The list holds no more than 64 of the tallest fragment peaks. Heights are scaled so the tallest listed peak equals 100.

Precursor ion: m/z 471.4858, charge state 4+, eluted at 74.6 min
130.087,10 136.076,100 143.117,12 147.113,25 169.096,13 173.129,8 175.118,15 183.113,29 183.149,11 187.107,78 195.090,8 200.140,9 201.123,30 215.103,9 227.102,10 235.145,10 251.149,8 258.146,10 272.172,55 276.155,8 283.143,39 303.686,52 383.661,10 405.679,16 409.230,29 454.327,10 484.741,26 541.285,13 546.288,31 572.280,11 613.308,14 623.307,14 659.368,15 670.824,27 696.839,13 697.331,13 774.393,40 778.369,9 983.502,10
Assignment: LDVYFFDKDDHVLEK
Conf.: 99%
Modifications: none
Theoretical neutral mass: 1881.9149 Da
Matched intensity: 28%
Bond coverage: 7 of 14
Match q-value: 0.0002
Measured neutral mass: 1881.914 Da
What each peak is:
136.076,Y immonium
201.123,a(2)
147.113,y(1)
623.307,y(10) 2+
696.839,y(11) 2+
572.280,b(9) 2+
258.146,y(2)-H2O
130.087,y(1)-NH3
983.502,y(8)
778.369,y(12) 2+
276.155,y(2)

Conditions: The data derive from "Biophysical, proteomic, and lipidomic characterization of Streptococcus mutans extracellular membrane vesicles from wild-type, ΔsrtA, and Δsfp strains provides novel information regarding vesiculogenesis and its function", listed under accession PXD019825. Sample from Streptococcus mutans serotype C. Enzymatic digestion was performed using trypsin. For these measurements the instrument was Q Exactive HF.